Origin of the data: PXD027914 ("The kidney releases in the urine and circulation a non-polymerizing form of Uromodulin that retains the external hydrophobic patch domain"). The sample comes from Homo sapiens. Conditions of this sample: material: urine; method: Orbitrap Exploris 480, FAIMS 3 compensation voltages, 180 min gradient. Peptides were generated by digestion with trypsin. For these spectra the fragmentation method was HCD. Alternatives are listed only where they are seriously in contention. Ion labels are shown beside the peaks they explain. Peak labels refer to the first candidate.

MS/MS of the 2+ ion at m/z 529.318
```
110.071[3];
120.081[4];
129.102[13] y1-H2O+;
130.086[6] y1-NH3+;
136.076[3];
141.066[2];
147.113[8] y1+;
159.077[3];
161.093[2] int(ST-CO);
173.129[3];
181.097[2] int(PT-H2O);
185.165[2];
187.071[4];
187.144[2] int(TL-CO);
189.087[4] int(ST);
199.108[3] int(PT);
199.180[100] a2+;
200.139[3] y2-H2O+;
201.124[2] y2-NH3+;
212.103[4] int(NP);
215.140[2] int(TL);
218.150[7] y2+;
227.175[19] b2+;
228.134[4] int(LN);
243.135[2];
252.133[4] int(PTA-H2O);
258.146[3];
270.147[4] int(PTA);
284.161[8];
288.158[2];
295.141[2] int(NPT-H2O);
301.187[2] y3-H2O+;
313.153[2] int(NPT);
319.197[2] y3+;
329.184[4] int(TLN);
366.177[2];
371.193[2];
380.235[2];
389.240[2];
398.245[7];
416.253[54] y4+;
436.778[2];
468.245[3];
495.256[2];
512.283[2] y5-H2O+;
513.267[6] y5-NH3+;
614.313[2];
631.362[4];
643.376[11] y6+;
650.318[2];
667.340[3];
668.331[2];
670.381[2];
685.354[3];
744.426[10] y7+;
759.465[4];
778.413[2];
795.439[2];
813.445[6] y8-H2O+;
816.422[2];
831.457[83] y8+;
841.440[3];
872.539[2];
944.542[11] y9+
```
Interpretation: IISTLNPTAK
Probability correct: 99%
Not ruled out: nothing close
Calculated mass: 1056.6179 Da
Bond coverage: 8 of 9
Protein match: Glutaminyl-peptide cyclotransferase (QPCT, Q16769)
Neutral mass: 1056.621 Da
Cleavage: one end was not made by the enzyme
Order not shown by the fragments: L5-N6